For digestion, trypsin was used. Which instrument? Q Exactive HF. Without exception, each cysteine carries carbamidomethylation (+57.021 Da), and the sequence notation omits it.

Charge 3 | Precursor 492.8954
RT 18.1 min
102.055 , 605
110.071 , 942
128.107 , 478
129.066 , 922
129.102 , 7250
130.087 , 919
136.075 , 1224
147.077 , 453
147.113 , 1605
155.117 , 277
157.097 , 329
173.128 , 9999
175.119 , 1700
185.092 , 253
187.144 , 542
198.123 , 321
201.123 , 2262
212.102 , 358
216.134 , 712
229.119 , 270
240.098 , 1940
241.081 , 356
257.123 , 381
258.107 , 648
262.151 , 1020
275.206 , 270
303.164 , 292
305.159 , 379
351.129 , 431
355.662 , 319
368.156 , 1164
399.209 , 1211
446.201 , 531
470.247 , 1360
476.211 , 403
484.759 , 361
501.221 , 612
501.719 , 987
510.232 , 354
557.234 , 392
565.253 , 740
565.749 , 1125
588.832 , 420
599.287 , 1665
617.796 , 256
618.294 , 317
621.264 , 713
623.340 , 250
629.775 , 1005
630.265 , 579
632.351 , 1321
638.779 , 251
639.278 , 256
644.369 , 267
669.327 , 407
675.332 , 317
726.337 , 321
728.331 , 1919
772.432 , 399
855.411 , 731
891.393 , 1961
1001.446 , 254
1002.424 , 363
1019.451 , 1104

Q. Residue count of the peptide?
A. Its length is 12 residues.

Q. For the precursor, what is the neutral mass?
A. That works out to 1475.664 Da: (m/z − 1.00728) × 3.

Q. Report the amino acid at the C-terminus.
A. Arginine (R)

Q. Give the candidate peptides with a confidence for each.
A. TVEQQYEEAHSR
Chance of being right: 99%

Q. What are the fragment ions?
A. Imm-E 102.055, Imm-H 110.071, Imm-Y 136.075, a2 173.128, y1 175.119, b2 201.123, VE internal 229.119, EQ-H2O internal 240.098, QQ internal 257.123, EQ internal 258.107, y2 262.151, y6-H2O 2+ 355.662, y3 399.209, y7 2+ 446.201, y4 470.247, y8-H2O 2+ 501.221, y8-NH3 2+ 501.719, y8 2+ 510.232, y9-H2O 2+ 565.253, y9-NH3 2+ 565.749, y5 599.287, y10-H2O 2+ 629.775, y10-NH3 2+ 630.265, y10 2+ 638.779, y10 2+ isotope 639.278, y6 728.331, y7 891.393, y8-H2O 1001.446, y8-NH3 1002.424, y8 1019.451

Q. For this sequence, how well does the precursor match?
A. The calculated m/z comes out at 492.8953, for an error of +0.2 ppm.

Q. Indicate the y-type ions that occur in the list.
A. y1, y2, y3, y4, y5, y6, y7, y8 and y10.

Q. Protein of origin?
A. Paramyosin (100114679, A0A7M7H8N9), residues 630 to 641.

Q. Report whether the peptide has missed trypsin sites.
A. Missed cleavages: none.